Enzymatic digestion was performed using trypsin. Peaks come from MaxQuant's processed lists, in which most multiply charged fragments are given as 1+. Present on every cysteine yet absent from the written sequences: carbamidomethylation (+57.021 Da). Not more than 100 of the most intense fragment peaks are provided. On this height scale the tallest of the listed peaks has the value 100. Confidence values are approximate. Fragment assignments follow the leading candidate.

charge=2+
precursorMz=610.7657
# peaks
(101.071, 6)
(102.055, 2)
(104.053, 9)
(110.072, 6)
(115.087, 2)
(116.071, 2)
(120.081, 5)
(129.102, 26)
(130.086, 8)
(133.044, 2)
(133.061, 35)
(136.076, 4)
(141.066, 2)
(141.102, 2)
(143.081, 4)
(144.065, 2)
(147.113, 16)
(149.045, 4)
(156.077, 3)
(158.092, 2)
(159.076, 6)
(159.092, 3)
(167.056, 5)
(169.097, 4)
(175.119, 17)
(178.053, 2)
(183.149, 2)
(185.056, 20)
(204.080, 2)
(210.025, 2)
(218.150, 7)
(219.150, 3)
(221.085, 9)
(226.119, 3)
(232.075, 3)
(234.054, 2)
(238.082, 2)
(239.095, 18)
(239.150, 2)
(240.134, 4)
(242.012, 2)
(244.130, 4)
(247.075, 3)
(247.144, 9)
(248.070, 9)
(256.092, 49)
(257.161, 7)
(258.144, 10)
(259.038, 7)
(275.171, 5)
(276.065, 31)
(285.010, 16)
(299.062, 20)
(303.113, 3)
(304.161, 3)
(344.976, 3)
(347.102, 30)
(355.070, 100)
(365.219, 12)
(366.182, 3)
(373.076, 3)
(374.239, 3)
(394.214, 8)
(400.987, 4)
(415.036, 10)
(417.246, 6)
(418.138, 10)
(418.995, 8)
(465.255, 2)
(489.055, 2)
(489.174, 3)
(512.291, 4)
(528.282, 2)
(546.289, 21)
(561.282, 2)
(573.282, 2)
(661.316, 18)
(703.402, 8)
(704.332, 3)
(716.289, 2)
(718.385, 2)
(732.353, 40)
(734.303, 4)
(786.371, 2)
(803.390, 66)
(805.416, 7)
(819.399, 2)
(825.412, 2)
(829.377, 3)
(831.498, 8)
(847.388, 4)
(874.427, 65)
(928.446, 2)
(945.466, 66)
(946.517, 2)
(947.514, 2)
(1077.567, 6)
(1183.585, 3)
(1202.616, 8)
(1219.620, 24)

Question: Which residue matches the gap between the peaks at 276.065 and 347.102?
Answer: The separation is 71.037, consistent with alanine (A) at residue mass 71.037.

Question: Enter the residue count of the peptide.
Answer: Length: 11 residues.

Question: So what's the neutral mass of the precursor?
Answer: 1219.517 Da, where the mass equals 2 times (m/z − 1.00728).

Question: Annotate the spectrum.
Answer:
| m/z | ion |
|---|---|
| 803.39 | y7 |
| 945.47 | y9 |
| 874.43 | y8 |
| 732.35 | y6 |
| 276.07 | b2 |
| 347.10 | b3 |
| 546.29 | y4 |
| 661.32 | y5 |
| 175.12 | y1 |
| 418.14 | b4 |
| 248.07 | a2 |
| 417.25 | y3 |
| 303.11 | internal-CAA |
| 489.17 | b5 |
| 304.16 | y2 |
| 133.04 | imm(C(cam)) |
| 928.45 | y9-NH3 |
| 102.06 | imm(E) |
| 786.37 | y7-NH3 |
| 528.28 | y4-H2O |
| 158.09 | y1-NH3 |

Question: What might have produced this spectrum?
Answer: DCAAAADELER
Match probability: 99%